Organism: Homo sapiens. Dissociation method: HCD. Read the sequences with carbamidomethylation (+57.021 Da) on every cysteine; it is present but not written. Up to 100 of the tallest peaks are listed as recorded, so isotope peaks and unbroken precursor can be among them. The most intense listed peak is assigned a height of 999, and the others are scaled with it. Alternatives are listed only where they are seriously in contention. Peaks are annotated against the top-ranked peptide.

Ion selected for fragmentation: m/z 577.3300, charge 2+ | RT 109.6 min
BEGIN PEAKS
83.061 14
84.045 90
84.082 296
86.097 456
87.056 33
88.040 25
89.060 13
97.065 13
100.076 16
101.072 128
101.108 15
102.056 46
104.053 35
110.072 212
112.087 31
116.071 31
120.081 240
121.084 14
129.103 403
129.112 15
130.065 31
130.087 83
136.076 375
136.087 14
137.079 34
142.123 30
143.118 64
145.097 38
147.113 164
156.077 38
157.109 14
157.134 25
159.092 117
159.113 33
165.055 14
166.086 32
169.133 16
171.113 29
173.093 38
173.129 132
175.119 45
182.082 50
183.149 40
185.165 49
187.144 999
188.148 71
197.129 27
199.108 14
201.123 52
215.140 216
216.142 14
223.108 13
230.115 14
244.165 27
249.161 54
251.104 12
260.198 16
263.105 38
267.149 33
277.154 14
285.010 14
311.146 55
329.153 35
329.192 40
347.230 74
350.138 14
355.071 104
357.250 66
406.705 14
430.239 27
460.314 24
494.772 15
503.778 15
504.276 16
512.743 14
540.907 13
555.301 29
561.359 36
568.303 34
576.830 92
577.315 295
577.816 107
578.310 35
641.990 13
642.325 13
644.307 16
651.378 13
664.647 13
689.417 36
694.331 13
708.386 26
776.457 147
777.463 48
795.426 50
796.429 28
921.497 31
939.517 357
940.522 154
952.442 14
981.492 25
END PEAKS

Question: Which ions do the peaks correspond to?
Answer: y1+ at 147.113; y2+ at 260.198; y3+ at 347.230; y4+ at 460.314; y5+ at 561.359; y6+ at 689.417; y7+ at 776.457; y8+ at 939.517; b2+ at 215.140; y1-H2O+ at 129.103; y1-NH3+ at 130.087; y8-H2O+ at 921.497; b2-H2O+ at 197.129; a2+ at 187.144; internal LS-CO at 173.129; internal LS at 201.123; internal YS-CO at 223.108; internal QT at 230.115; internal IY-CO at 249.161; internal YS at 251.104; internal IY at 277.154; immonium Q-NH3 at 84.045; immonium K-NH3 at 84.082; immonium L/I at 86.097; immonium Q at 101.072; immonium K at 101.108; immonium Y at 136.076; immonium Y isotope at 137.079; a2+ isotope at 188.148; b2+ isotope at 216.142; y7+ isotope at 777.463; y8+ isotope at 940.522

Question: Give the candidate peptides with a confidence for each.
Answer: TIYSQTLSIK
ID confidence: high, 99%

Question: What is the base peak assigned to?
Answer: m/z 187.144: a2+, the first 2 residues (TI), charge 1+, minus CO.

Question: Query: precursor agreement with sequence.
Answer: Calculation gives m/z 577.3268, hence an error of +5.5 ppm.

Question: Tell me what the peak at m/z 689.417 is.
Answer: The peak at m/z 689.417 is the ion y6+, which here means the last 6 residues (QTLSIK), charge 1+.

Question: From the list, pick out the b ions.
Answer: b2.